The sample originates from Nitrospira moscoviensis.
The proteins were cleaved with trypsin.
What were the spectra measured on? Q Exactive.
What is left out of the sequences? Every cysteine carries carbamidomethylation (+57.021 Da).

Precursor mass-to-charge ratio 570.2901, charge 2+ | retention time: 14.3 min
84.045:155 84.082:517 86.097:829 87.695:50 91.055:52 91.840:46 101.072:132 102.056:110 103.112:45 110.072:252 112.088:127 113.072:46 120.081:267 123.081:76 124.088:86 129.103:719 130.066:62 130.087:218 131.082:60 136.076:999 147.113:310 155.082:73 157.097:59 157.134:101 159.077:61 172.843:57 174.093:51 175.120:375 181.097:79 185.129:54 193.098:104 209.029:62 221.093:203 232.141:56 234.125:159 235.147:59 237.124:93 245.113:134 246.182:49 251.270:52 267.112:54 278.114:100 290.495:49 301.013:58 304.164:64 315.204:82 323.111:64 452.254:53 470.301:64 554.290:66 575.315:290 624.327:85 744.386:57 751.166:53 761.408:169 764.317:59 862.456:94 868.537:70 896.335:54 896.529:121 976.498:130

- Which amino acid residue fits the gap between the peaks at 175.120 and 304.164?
  The separation is 129.044, consistent with glutamate (E) at residue mass 129.043.

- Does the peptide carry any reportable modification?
  None to report.

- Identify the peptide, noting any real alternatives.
  YGGTSVGTIER
Estimated probability: 0.99

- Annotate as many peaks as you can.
  84.045 immonium E-H2O | 86.097 immonium L/I | 102.056 immonium E | 112.088 immonium R-NH3 | 136.076 immonium Y | 175.120 y1 | 193.098 a2 | 221.093 b2 | 278.114 b3 | 304.164 y2 | 575.315 y5 | 744.386 y7-NH3 | 761.408 y7 | 862.456 y8 | 976.498 y10

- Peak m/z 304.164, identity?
  Identity of m/z 304.164: y2 - the last 2 residues (ER), charge 1+.

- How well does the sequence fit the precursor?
  Against the calculated m/z of 570.2882, the error is +3.3 ppm.

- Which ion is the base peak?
  The ion observed at m/z 136.076 is immonium Y. It represents the immonium ion of tyrosine.